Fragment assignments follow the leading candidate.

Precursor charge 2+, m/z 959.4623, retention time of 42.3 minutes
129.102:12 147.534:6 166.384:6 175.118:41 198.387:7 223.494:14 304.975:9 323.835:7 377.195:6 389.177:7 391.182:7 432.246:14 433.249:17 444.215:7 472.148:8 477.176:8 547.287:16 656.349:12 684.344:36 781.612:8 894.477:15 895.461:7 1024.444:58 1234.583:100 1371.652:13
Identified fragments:
175.118,y1 +R
1024.444,y8
1234.583,y10 +PI
1371.652,y11 +H
547.287,b5
684.344,b6 +H
894.477,b8 +PI
656.349,a6
389.177,int(PQY)
Putative IDs:
- KVFGDHPIPQYEMNSR - 90%
PTMs: none; Calculated monoisotopic mass: 1916.9203 Da; Error: -5.4 ppm; Share of listed intensity explained: 68%; Backbone bonds with an ion: 4 of 15; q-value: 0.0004; Order not fixed by the main ion series: K1-D5, P7-I8, P9-S15

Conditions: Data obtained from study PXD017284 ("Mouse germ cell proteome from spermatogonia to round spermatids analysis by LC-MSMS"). Sample origin: Mus musculus. Experimental condition: material: male germ cells; fraction: fraction 3. The proteins had been digested by trypsin. How were the spectra acquired? On Q Exactive HF, using HCD.